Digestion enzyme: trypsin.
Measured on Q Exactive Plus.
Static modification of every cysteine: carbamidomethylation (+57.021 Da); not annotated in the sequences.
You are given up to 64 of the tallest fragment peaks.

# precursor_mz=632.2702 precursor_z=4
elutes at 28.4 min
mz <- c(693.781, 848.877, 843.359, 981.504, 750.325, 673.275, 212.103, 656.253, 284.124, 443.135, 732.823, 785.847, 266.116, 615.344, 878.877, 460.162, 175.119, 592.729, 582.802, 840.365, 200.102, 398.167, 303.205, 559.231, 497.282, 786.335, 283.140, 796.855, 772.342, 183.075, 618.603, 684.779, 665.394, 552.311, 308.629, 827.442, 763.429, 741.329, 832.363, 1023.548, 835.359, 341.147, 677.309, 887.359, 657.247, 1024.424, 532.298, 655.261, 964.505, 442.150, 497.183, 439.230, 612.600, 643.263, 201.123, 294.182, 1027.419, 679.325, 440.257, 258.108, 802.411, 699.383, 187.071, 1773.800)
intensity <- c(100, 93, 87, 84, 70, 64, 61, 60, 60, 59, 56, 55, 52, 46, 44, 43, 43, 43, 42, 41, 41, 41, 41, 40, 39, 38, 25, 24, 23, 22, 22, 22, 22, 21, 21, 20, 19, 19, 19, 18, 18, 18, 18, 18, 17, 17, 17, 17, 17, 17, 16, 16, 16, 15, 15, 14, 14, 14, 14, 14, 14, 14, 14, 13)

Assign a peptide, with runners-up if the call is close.
QCNGVGGPADALTTCHDCDGHGVK [secure]

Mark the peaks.
* 693.781 = y(12)++
* 843.359 = y(15)++
* 750.325 = y(13)++
* 673.275 = b(7)
* 212.103 = int GGP
* 656.253 = b(7)-NH3
* 284.124 = int PAD
* 443.135 = b(4)-NH3
* 785.847 = y(14)++
* 878.877 = y(16)++
* 460.162 = b(4)
* 592.729 = y(10)++
* 303.205 = y(3)
* 559.231 = b(5)
* 497.282 = y(5)
* 283.140 = int GGPA
* 772.342 = y(7)
* 618.603 = y(17)+++
* 684.779 = y(12)-H2O++
* 741.329 = y(13)-H2O++
* 341.147 = int GPAD
* 887.359 = y(8)
* 1024.424 = y(9)
* 655.261 = b(7)-H2O
* 442.150 = b(4)-H2O
* 643.263 = y(11)++
* 1027.419 = b(11)
* 440.257 = y(4)
* 258.108 = int ADA
* 187.071 = int AD

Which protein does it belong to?
Putative DnaJ family chaperone (TGGT1_311240, S7UT35), residues 158 to 181.

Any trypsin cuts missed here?
No.